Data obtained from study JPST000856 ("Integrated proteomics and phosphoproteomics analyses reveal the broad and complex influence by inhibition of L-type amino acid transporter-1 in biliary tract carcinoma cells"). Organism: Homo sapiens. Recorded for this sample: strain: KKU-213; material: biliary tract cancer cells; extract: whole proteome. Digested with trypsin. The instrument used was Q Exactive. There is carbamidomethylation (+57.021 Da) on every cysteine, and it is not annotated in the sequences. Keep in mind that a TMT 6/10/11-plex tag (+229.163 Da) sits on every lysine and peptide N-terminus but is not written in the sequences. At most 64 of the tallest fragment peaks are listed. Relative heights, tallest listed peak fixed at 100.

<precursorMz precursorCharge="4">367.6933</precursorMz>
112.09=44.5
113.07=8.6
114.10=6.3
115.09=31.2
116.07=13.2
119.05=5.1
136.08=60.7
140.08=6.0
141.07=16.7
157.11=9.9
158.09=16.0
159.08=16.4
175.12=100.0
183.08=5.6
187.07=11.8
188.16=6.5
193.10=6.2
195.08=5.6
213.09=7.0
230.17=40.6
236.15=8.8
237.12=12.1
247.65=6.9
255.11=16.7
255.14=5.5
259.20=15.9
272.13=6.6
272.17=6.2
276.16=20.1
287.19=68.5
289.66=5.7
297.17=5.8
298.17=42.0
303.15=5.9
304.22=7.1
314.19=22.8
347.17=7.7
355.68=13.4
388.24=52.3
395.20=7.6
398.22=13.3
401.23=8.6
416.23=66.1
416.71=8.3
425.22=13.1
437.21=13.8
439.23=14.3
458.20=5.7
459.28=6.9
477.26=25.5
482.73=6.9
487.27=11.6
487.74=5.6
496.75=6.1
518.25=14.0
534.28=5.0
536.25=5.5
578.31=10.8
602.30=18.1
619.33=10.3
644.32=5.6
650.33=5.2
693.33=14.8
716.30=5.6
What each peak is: y1 +R 175.12, y3(2+) +YR 247.65, y4(2+) +T 298.17, y5(2+) +D 355.68, b1 +G 287.19, b2 +E 416.23, b3 +A 487.27, b4 +D 602.30, b6(2+) +RD 437.21, b7(2+) +T 487.74, y1-H2O 157.11, y1-NH3 158.09, y2-NH3 314.19, y3-NH3 477.26, y4-NH3 578.31, y4-NH3(2+) 289.66, y5-NH3 693.33, y5-NH3(2+) 347.17, y6-NH3(2+) 425.22, y7-NH3(2+) 482.73, y8-NH3(2+) 518.25, b2-H2O 398.22, a1 259.20, a2 388.24, a3 459.28, int AD-CO 159.08, int AD 187.07, int DR 272.13, int ADRD 458.20, int RDTY 536.25, imm R-NH3 112.09, imm Y 136.08, cleaved tag 230.17
Candidates, best first: {"GEADRDTYRR": "confident, 99%"}
Calculated monoisotopic mass: 1466.7429 Da; Matched intensity: 73%; Backbone bonds with an ion: 8 of 9; Protein match: Small ribosomal subunit protein eS10 (RPS10, P46783); Protein positions: 120-129; Residues whose order the peaks leave open: Y8-R9